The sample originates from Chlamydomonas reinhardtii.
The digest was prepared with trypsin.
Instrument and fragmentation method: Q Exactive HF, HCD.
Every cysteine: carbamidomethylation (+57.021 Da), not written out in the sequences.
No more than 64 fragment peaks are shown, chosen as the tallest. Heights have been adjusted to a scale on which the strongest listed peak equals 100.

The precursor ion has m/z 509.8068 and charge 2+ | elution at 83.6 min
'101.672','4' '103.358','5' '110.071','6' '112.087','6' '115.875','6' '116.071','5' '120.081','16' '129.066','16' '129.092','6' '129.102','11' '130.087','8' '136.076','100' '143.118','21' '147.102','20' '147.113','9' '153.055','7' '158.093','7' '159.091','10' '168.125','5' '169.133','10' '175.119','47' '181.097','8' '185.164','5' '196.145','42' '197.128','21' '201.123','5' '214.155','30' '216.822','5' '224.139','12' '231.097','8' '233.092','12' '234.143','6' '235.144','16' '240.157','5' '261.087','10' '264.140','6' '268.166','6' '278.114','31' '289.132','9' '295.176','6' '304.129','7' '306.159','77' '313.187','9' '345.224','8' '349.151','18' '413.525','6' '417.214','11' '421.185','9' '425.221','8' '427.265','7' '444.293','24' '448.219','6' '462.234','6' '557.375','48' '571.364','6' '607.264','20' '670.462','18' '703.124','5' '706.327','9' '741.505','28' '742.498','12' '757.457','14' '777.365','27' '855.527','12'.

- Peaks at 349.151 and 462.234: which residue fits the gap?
  The separation is 113.083, consistent with leucine or isoleucine (L/I) at residue mass 113.084.

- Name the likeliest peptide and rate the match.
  {"YNALLVAVR": 0.99}

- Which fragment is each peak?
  {"y1 +R": 175.119, "y3 +AV": 345.224, "y4 +V": 444.293, "y5 +L": 557.375, "y6 +L": 670.462, "y7 +A": 741.505, "b2 +YN": 278.114, "b3 +A": 349.151, "b4 +L": 462.234, "y1-NH3": 158.093, "y4-NH3": 427.265, "b2-NH3": 261.087, "imm. R-NH3": 112.087, "imm. Y": 136.076}

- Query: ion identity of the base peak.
  The ion at m/z 136.076 is imm. Y, corresponding to the immonium ion of tyrosine.

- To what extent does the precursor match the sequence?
  Against the calculated m/z of 509.8058, the error is +1.9 ppm.